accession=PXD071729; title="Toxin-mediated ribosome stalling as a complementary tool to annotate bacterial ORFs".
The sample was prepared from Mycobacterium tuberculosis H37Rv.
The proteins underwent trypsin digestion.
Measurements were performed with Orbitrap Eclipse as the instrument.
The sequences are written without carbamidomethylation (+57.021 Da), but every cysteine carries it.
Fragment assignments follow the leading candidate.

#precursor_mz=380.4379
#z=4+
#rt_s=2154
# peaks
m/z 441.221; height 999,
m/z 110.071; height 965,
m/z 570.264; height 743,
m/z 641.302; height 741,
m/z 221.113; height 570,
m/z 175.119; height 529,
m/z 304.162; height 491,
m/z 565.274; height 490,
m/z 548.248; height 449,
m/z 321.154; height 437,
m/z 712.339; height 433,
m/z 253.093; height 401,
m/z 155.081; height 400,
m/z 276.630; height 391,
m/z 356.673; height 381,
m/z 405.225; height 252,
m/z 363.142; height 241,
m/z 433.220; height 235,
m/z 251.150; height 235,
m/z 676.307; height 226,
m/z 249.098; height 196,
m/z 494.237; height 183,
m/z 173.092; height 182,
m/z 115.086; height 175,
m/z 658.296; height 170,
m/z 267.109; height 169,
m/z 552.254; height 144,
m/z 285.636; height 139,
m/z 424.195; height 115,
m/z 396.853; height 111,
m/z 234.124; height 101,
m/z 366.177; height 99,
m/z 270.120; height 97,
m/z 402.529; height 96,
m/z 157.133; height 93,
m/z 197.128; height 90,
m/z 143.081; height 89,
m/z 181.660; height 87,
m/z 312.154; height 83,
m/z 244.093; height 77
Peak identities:
441.221 → y3
110.071 → immonium H
570.264 → y4
641.302 → y5
221.113 → y3^2
175.119 → y1
304.162 → y2
548.248 → b5-H2O
321.154 → y5^2
712.339 → y6
253.093 → internal HD
276.630 → y4-H2O^2
356.673 → y6^2
433.220 → b4-H2O
251.150 → internal LH
676.307 → b6-H2O
249.098 → internal EH-H2O
494.237 → internal LHDQ
173.092 → a2
115.086 → internal AA-CO
267.109 → internal EH
552.254 → y4-H2O
285.636 → y4^2
424.195 → y3-NH3
366.177 → internal LHD
402.529 → y10^3
143.081 → internal AA
244.093 → internal DQ
Match: EALHDQLAAEHER (very high)
Formula: C63H99N21O23
Theoretical neutral mass: 1517.7223 Da
Mass error: +0.1 ppm
Explained intensity: 82%
Bond coverage: 7 of 12
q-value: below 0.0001
From protein: Biotin-dependent acetyl-/propionyl-coenzyme A carboxylase beta6 subunit (accD6, P9WQH5)
Position in protein: 415-427
Taxon: Mycobacterium tuberculosis